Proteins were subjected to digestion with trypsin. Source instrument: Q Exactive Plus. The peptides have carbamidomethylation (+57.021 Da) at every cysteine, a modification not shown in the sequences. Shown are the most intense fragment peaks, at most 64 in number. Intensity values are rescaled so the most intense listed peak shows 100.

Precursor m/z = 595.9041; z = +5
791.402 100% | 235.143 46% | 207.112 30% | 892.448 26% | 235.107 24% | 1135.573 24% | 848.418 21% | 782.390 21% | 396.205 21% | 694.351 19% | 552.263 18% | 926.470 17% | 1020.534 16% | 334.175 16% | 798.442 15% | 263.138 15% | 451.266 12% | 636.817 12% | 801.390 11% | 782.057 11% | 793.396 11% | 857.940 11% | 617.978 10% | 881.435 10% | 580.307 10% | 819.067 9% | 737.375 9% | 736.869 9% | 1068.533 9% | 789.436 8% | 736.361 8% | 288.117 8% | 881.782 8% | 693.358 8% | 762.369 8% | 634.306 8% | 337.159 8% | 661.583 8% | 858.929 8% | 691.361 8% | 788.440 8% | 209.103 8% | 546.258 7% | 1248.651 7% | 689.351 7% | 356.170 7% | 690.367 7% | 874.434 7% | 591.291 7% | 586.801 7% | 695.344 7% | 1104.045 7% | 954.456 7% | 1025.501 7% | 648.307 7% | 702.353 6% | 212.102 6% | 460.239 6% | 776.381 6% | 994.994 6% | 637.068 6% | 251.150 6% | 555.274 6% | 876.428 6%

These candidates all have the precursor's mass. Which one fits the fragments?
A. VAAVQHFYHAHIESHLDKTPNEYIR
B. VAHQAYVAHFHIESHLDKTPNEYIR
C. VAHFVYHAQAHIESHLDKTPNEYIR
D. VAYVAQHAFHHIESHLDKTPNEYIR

Option D. Matching b and y ions: 16 for A, 19 for B, 16 for C and 24 for D.

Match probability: 98%
Labelled peaks:
- internal-AY-CO, 207.112
- internal-HA, 209.103
- internal-PN, 212.102
- internal-AY, 235.107
- internal-YV-CO, 235.143
- internal-HI, 251.150
- internal-YV, 263.138
- b(3)+, 334.175
- internal-AQH, 337.159
- internal-HAF, 356.170
- y(6)++, 396.205
- y(3)+, 451.266
- y(4)+, 580.307
- y(15)+++, 617.978
- y(11)++, 693.358
- y(5)+, 694.351
- b(18)+++, 695.344
- y(18)+++, 736.361
- y(12)++, 736.869
- y(12)++ iso1, 737.375
- y(19)+++, 782.057
- y(19)+++ iso1, 782.390
- y(6)+, 791.402
- y(13)++, 801.390
- y(21)+++, 848.418
- y(14)++, 857.940
- y(7)-H2O+, 874.434
- y(22)+++, 881.435
- y(7)+, 892.448
- y(15)++, 926.470
- y(16)++, 994.994
- y(8)+, 1020.534
- y(17)++, 1068.533
- y(18)++, 1104.045
- y(9)+, 1135.573
- y(10)+, 1248.651